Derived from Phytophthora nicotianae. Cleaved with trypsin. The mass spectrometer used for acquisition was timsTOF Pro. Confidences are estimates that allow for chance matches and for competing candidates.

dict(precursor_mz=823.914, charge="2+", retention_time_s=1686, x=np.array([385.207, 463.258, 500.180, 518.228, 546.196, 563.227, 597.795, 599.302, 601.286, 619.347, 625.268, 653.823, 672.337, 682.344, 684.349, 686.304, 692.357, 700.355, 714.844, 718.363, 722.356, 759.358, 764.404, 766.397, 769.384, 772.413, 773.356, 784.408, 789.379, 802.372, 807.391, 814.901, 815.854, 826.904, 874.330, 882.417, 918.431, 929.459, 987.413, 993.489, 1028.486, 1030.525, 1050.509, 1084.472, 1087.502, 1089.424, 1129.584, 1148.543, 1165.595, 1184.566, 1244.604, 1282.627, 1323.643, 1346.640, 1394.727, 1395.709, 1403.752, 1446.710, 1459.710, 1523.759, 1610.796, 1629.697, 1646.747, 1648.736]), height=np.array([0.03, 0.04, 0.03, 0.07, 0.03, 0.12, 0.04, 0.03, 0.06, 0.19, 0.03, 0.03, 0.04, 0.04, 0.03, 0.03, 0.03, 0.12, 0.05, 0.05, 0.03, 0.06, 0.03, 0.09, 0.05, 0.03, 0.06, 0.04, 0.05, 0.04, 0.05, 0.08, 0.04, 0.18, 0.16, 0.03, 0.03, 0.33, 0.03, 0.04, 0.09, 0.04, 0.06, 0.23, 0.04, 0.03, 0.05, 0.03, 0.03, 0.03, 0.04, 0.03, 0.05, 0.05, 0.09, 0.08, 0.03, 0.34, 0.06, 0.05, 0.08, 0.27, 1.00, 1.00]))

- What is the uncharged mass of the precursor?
  1645.813 Da, the result of (m/z minus 1.00728) times 2.

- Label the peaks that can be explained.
  463.258 -> y4, 766.397 -> y6, 929.459 -> y7, 1129.584 -> y9, 1244.604 -> y10, 1446.710 -> y12, 718.363 -> b7, 1184.566 -> b10, 714.844 -> y12-H2O 2+, 385.207 -> b4-H2O, 601.286 -> b6-H2O, 700.355 -> b7-H2O, 1523.759 -> b13-H2O, 814.901 -> precursor-H2O 2+

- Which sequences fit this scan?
  TVTTDTVYM(ox)RPIFS, near certain, 99%

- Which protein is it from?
  Uncharacterized protein (AM588_10011086, A0A0W8DT20), residues 146 to 159; the same sequence is also encoded elsewhere (other genes: 5).